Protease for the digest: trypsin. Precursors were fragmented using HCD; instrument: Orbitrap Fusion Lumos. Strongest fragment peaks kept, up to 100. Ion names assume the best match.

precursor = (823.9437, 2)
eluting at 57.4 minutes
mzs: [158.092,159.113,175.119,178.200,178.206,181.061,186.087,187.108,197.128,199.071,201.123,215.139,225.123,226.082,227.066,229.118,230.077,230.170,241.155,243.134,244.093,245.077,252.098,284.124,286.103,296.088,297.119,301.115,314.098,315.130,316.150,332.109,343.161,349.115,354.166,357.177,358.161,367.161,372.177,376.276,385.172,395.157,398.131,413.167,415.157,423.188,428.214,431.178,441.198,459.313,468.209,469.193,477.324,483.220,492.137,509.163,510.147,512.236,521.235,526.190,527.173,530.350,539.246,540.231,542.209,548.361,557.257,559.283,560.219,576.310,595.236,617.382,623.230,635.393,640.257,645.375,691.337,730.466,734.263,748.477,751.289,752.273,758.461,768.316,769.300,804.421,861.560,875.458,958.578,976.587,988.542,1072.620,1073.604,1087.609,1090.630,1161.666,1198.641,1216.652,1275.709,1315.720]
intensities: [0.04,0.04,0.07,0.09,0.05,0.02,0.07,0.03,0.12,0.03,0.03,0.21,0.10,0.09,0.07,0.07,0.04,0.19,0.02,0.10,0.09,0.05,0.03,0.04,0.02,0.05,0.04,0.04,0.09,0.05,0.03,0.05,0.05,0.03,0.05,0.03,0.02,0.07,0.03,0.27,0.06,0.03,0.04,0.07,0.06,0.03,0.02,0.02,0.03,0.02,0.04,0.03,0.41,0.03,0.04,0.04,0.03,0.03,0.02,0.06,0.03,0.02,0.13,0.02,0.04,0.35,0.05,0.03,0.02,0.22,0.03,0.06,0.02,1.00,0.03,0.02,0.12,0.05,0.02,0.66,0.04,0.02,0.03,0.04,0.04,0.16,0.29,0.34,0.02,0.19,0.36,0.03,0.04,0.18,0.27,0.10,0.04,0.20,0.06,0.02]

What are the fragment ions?
internal NA-CO: 158.092
internal NA: 186.087
internal LS: 201.123
a2: 215.139
b2-H2O: 225.123
internal EN-H2O: 226.082
internal DL: 229.118
internal ND: 230.077
intact tag: 230.170
b2: 243.134
internal EN: 244.093
internal ENA-H2O: 297.119
internal AND: 301.115
internal ENA: 315.130
internal NDL: 343.161
b3-H2O: 354.166
internal LEN: 357.177
b3: 372.177
y1: 376.276
internal NAND: 415.157
internal LENA: 428.214
y2-H2O: 459.313
b4-H2O: 468.209
b4-NH3: 469.193
y2: 477.324
y3-H2O: 530.350
b5-H2O: 539.246
b5-NH3: 540.231
y3: 548.361
b5: 557.257
y4-H2O: 617.382
y4: 635.393
y5-H2O: 730.466
y5: 748.477
b7-H2O: 768.316
b7-NH3: 769.300
y6: 861.560
y7-H2O: 958.578
y7: 976.587
y8-H2O: 1072.620
y8-NH3: 1073.604
y8: 1090.630
y9: 1161.666
y10: 1275.709

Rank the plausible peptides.
- ELENANDLLSATK(+229.16) (0.99)

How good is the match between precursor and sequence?
Theoretical m/z = 823.9436, thus error = +0.2 ppm.

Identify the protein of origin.
Nucleoprotein TPR (Tpr, F6ZDS4), residues 426 to 438.